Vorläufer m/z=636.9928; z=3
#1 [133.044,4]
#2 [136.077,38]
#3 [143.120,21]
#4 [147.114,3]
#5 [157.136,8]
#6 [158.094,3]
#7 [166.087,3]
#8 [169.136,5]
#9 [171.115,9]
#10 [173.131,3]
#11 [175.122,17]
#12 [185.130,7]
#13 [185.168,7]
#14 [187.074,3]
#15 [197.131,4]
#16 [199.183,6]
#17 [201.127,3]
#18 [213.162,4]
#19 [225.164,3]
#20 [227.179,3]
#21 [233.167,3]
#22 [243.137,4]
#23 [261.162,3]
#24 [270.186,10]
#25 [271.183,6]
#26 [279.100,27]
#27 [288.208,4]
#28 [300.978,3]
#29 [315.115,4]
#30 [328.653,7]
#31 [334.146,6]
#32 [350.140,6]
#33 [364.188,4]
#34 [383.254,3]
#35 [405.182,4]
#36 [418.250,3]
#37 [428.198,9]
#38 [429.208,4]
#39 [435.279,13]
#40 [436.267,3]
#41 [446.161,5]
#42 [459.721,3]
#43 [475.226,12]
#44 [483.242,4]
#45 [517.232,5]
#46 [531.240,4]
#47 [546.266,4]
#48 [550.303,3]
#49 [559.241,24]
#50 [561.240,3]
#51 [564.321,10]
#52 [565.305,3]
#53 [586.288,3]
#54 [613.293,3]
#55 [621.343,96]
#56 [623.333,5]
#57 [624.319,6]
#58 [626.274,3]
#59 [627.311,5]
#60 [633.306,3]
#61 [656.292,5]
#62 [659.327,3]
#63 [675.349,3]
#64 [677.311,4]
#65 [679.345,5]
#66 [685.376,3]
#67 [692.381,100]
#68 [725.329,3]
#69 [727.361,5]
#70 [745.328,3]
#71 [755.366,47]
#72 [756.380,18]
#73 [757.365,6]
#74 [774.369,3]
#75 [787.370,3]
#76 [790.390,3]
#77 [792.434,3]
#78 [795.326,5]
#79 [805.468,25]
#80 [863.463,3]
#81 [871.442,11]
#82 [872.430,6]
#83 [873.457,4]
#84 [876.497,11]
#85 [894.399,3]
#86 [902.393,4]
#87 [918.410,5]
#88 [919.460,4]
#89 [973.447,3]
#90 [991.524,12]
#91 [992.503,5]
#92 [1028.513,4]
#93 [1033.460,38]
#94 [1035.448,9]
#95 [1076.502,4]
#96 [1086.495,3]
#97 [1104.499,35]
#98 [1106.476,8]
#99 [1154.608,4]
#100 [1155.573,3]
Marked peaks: 175.12 (y1 +R) | 288.21 (y2 +I) | 435.28 (y3 +F) | 564.32 (y4 +E) | 621.34 (y5 +G) | 692.38 (y6 +A) | 805.47 (y7 +L) | 876.50 (y8 +A) | 991.52 (y9 +D) | 1154.61 (y10 +Y) | 446.16 (b4) | 559.24 (b5 +L) | 656.29 (b6 +P) | 755.37 (b7 +V) | 1033.46 (b9 +YD) | 1104.50 (b10 +A) | 158.09 (y1-NH3) | 271.18 (y2-NH3) | 418.25 (y3-NH3) | 675.35 (y6-NH3) | 1086.50 (b10-H2O) | 1076.50 (a10) | 157.14 (int AL-CO) | 169.14 (int PV-CO) | 185.13 (int AL) | 187.07 (int DA) | 197.13 (int PV) | 233.17 (int FI-CO) | 261.16 (int FI) | 279.10 (int YD) | 315.12 (int PGC(+57.02)) | 334.15 (int GEF) | 350.14 (int YDA) | 405.18 (int AGEF) | 428.20 (int PGC(+57.02)L) | 475.23 (int PVYD) | 133.04 (C(cam) immonium) | 136.08 (Y immonium)
Ranked matches:
1. MPGC(+57.02)LPVYDALAGEFIR 95%
Formula: C86H133N21O24S2; Theoretical neutral mass: 1907.9274 Da; Matched intensity: 67%; Bonds covered: 13 of 16; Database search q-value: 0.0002; Neutral mass: 1907.957 Da; Peptide ends: one end was not made by the enzyme

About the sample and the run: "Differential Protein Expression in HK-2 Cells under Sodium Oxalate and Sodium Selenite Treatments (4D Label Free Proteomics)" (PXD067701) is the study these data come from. Sample species: Homo sapiens. Experimental condition: strain: HK-2; material: cells; treatment: sodium oxalate. Protease: trypsin. The spectra come from Q Exactive, and fragmentation was by HCD.